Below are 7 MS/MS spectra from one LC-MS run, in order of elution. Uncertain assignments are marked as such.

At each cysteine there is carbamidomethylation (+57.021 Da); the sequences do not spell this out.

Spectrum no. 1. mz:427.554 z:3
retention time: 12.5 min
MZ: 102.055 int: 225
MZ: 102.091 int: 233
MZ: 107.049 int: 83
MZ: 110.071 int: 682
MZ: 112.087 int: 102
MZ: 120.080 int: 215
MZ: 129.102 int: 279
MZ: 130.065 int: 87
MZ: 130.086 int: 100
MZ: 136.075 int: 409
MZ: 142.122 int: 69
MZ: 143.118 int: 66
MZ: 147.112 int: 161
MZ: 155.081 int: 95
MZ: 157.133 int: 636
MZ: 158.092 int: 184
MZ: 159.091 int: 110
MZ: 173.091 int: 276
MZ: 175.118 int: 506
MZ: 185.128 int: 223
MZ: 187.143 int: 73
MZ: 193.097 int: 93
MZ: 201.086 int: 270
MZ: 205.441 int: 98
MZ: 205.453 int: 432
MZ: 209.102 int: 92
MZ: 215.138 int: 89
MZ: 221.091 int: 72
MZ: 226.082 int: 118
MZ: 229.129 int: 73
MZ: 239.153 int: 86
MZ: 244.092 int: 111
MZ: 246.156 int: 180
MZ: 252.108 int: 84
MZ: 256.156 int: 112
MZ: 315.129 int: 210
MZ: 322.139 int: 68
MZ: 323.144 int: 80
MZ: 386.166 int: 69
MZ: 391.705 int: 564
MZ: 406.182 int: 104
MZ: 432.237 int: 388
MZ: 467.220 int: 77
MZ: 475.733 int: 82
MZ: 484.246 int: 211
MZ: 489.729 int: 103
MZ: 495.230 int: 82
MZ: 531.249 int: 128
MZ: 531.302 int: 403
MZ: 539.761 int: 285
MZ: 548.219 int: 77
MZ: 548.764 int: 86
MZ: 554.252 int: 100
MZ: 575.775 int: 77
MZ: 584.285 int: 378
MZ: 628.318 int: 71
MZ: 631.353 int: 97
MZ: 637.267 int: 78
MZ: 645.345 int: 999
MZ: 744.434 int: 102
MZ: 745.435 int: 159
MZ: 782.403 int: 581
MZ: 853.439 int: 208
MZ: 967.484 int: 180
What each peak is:
- y5, 645.35
- H immonium, 110.07
- a2, 157.13
- y6, 782.40
- y6²⁺, 391.71
- y1, 175.12
- y4, 531.30
- y3, 432.24
- y10²⁺, 584.29
- y9-H2O²⁺, 539.76
- internal AE-CO, 173.09
- internal AE, 201.09
- E immonium, 102.06
- b2, 185.13
- y8²⁺, 484.25
- internal AEN, 315.13
- y7, 853.44
- y1-NH3, 158.09
- y2, 246.16
- y8, 967.48
- internal EN-H2O, 226.08
- internal EN, 244.09
- W immonium, 159.09
- R-NH3 immonium, 112.09
- internal AH, 209.10
- y9²⁺, 548.76
- internal HN, 252.11
- y8-NH3²⁺, 475.73
- internal NAH, 323.14
- y10-NH3²⁺, 575.78
- y2-NH3, 229.13
- y5-NH3, 628.32
- internal AENA, 386.17
Shortlist:
1. LAENAHNVWAR (0.99)
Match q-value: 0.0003
Taxon: Mus musculus

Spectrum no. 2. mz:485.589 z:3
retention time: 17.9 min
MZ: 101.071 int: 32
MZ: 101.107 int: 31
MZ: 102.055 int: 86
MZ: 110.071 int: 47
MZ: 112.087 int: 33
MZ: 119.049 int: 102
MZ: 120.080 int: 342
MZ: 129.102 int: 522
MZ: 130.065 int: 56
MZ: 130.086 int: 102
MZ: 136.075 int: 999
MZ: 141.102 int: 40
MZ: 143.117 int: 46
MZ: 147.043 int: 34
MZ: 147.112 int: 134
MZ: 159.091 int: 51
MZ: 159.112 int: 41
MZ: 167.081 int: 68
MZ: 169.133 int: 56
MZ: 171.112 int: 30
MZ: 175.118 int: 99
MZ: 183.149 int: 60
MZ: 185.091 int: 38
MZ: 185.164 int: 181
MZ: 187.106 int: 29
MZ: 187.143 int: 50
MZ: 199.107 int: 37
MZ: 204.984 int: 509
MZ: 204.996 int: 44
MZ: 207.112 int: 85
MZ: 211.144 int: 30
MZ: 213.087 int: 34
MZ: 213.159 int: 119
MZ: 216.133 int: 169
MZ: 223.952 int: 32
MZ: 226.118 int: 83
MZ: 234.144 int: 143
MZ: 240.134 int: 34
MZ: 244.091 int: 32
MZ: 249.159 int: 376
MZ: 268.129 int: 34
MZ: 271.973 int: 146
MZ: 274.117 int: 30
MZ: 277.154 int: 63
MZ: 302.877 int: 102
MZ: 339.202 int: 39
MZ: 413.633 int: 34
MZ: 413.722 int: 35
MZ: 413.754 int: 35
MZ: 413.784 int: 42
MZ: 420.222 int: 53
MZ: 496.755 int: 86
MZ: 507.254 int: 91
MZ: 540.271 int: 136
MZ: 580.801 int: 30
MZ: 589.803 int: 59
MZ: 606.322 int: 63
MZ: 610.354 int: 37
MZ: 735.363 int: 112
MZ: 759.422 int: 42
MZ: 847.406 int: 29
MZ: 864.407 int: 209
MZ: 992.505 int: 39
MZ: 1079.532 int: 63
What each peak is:
- Y immonium, 136.08
- y1-H2O, 129.10
- a2, 249.16
- y7, 864.41
- internal LV-CO, 185.16
- y2-H2O, 216.13
- y2, 234.14
- y9²⁺, 540.27
- y1, 147.11
- internal LV, 213.16
- y6, 735.36
- y1-NH3, 130.09
- y4, 507.25
- y8²⁺, 496.76
- E immonium, 102.06
- y5, 606.32
- b2, 277.15
- y9, 1079.53
- y10²⁺, 589.80
- y3, 420.22
- W immonium, 159.09
- internal VS-CO, 159.11
- y8, 992.51
- K immonium, 101.11
- internal SW, 274.12
- y10-H2O²⁺, 580.80
- internal VS, 187.11
Shortlist:
1. YLVSKEEVSWSK (0.99)
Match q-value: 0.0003
Taxon: Mus musculus

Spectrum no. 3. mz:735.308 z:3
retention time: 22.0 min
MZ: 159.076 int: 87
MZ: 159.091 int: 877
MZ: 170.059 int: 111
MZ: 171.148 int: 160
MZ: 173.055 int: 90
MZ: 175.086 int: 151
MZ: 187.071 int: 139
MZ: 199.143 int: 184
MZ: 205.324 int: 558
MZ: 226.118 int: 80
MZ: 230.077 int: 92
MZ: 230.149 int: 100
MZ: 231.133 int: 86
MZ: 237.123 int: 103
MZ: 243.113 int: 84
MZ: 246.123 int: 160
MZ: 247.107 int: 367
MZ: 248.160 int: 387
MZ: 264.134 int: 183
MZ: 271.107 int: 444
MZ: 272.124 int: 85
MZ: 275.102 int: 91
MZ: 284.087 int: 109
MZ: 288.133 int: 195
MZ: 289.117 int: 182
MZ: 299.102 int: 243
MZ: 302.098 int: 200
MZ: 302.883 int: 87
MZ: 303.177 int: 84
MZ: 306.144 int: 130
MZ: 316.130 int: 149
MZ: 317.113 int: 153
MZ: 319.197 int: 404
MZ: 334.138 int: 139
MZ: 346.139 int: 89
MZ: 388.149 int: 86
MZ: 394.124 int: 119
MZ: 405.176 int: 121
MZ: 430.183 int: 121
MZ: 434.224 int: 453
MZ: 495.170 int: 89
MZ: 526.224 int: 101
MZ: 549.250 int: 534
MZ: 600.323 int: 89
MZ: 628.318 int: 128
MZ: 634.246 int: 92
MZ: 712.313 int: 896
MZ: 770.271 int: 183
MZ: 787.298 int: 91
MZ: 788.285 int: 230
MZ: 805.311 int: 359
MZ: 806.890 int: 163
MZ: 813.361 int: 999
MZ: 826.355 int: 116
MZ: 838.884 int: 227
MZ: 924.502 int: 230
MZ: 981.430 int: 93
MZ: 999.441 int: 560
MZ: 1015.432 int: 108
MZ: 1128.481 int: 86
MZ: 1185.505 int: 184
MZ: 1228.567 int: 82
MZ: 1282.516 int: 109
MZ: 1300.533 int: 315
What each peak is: -
Shortlist: unidentified

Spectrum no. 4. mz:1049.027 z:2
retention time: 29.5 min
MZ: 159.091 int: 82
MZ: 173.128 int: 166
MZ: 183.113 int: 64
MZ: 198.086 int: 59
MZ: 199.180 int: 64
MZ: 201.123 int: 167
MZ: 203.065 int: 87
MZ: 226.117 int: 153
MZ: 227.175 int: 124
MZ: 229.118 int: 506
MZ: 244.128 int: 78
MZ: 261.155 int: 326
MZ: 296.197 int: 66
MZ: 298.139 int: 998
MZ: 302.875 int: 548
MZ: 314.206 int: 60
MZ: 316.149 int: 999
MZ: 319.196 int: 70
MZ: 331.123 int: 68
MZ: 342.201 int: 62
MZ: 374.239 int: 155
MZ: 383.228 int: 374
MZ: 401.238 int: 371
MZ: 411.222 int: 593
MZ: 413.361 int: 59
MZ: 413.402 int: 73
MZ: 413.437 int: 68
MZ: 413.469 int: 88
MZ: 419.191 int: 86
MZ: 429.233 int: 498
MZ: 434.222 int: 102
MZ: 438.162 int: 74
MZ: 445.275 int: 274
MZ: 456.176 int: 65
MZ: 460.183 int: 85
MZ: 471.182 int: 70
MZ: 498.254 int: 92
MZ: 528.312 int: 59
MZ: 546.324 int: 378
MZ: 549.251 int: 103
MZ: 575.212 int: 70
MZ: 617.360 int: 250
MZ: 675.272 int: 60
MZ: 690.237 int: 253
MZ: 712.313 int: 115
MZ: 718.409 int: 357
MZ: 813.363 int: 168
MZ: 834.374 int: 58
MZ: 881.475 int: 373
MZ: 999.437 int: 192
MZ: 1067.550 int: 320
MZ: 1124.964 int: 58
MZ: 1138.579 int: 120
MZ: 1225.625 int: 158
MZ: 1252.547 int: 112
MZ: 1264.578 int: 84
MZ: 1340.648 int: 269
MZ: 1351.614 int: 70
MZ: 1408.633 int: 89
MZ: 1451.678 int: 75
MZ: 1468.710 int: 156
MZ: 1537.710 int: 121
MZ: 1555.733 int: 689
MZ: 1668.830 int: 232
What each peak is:
- b3, 316.15
- b3-H2O, 298.14
- y14, 1555.73
- b4-H2O, 411.22
- b2, 229.12
- b4, 429.23
- y5, 546.32
- y8, 881.48
- a4, 401.24
- y7, 718.41
- y2, 261.16
- y9, 1067.55
- y4, 445.28
- y12, 1340.65
- y6, 617.36
- y15, 1668.83
- a2, 201.12
- y11, 1225.63
- y13, 1468.71
- y3, 374.24
- internal II, 227.18
- y14-H2O, 1537.71
- y10, 1138.58
- internal DS, 203.07
- internal DSAW, 460.18
- W immonium, 159.09
- y2-NH3, 244.13
- y13-NH3, 1451.68
- internal SQD, 331.12
- internal SII-H2O, 296.20
- internal II-CO, 199.18
- internal SII, 314.21
- y5-H2O, 528.31
Shortlist:
1. IDSIISQDSAWYTATAINK (0.99)
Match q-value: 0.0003
Taxon: Mus musculus

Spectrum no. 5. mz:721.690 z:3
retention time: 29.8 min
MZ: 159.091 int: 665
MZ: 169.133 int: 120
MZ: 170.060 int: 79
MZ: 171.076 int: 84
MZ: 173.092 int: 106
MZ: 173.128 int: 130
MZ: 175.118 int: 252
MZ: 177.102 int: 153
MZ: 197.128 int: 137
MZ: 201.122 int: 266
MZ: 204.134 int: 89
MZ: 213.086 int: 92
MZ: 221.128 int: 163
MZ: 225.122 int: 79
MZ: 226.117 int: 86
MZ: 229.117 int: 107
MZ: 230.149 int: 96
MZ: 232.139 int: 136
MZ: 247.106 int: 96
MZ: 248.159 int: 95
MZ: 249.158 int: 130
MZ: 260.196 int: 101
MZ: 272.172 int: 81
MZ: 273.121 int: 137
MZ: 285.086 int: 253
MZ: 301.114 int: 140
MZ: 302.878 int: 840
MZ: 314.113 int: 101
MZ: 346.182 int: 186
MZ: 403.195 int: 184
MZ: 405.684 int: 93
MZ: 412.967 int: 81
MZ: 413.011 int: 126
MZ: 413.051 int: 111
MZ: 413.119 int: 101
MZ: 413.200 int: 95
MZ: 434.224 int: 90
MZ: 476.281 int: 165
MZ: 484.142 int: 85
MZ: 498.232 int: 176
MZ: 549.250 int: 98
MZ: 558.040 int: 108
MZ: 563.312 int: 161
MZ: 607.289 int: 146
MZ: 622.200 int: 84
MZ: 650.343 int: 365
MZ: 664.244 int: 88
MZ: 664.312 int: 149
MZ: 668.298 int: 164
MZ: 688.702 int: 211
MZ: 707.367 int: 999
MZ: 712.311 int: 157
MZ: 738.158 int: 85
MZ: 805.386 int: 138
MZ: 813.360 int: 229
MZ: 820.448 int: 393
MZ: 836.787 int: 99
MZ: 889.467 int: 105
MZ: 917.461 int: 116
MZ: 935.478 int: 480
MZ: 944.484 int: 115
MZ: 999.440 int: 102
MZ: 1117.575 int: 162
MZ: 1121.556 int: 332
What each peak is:
- y7, 707.37
- W immonium, 159.09
- y9, 935.48
- y8, 820.45
- y6, 650.34
- y10, 1121.56
- y1, 175.12
- internal PVWD, 498.23
- y4, 476.28
- y5, 563.31
- y9-H2O, 917.46
- b2, 173.09
Shortlist:
1. TAQDLETSPVWDLGSSSLTR (0.90)
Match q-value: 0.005
Taxon: Mus musculus

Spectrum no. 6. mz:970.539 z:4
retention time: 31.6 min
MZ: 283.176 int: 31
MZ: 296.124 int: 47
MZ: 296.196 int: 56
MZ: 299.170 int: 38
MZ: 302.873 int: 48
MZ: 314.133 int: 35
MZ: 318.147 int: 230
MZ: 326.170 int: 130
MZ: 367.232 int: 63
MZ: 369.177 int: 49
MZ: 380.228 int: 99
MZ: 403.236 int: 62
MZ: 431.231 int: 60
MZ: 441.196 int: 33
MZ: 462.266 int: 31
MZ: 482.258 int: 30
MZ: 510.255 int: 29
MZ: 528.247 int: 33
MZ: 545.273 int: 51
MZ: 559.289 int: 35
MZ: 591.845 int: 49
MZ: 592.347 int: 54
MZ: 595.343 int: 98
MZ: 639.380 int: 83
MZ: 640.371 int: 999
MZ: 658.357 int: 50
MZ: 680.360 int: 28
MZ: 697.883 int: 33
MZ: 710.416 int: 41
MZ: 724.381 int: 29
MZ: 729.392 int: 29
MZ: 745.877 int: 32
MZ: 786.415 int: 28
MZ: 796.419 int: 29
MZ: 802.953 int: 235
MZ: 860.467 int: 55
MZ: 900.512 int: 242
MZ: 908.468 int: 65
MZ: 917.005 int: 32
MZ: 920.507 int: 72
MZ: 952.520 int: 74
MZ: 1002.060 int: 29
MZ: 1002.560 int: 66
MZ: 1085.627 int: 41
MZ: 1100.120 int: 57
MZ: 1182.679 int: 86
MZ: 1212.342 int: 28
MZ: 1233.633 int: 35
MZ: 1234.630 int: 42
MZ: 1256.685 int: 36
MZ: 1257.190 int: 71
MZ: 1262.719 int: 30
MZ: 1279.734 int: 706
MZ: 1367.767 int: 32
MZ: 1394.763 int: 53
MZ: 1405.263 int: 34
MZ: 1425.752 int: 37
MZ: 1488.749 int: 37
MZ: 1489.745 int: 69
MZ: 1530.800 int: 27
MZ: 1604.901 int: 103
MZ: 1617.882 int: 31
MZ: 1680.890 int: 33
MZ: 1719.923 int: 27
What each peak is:
- y12²⁺, 640.37
- y12, 1279.73
- y8, 900.51
- y15²⁺, 802.95
- b3, 318.15
- internal EPV, 326.17
- y15, 1604.90
- internal PPGK, 380.23
- internal PVVALD, 595.34
- y11, 1182.68
- y18²⁺, 952.52
- y24²⁺+i, 1257.19
- y19²⁺+i, 1002.56
- b4-CH4SO, 367.23
- a4, 403.24
- b4, 431.23
- y21²⁺, 1100.12
- internal PVV, 296.20
- y16²⁺, 860.47
- y11²⁺+i, 592.35
- y13, 1394.76
- b5, 545.27
- b6, 658.36
- y11²⁺, 591.85
- internal PSE-H2O, 296.12
- y10, 1085.63
- internal AIN, 299.17
- y24²⁺, 1256.69
- internal PSE, 314.13
- y27²⁺, 1405.26
- b17, 1680.89
- b5-NH3, 528.25
- y13²⁺, 697.88
- internal DPID, 441.20
- b14, 1367.77
- y17²⁺, 917.01
- y4, 462.27
- internal GKP, 283.18
- internal PSLPS, 482.26
- y19²⁺, 1002.06
- internal PSEPV, 510.26
- b7, 729.39
- b8, 786.42
- y16, 1719.92
Shortlist:
1. VM(ox)AINLAGVGKPSLPSEPVVALDPIDPPGKPEVISVTR (0.99)
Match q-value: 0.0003
Taxon: Mus musculus

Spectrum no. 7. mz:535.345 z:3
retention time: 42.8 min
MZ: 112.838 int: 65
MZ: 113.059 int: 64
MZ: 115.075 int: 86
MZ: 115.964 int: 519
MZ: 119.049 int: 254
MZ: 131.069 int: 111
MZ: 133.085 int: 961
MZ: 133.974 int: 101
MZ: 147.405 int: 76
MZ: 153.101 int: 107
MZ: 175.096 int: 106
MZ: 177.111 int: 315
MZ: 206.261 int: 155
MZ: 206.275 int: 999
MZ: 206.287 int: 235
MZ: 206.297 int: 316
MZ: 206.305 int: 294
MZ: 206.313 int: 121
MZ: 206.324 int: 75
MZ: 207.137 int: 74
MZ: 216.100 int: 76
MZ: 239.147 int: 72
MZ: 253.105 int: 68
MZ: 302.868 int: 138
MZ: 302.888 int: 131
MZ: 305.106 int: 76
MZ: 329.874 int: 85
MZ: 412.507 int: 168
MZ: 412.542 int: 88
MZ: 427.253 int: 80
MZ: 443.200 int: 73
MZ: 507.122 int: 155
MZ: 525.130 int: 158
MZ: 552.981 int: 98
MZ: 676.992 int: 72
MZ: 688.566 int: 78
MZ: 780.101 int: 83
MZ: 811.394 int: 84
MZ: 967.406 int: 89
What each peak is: -
Shortlist: unknown

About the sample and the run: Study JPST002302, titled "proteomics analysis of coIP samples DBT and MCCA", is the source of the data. In terms of species, the sample is from Mus musculus. Co-immunoprecipitation proteomics from mouse hearts to examine interaction partners of BCKDH complex component DBT and of MCCA in wild type versus mitolnc-deficient mice. Specific antibody pull-downs are compared with IgG control pull-downs, with three biological replicates per group, each analysed as several runs. Conditions of this sample: treatment: anti-MCCA antibody pull-down. Enzyme used for proteolysis: trypsin. Instrument and fragmentation method: Q Exactive, HCD.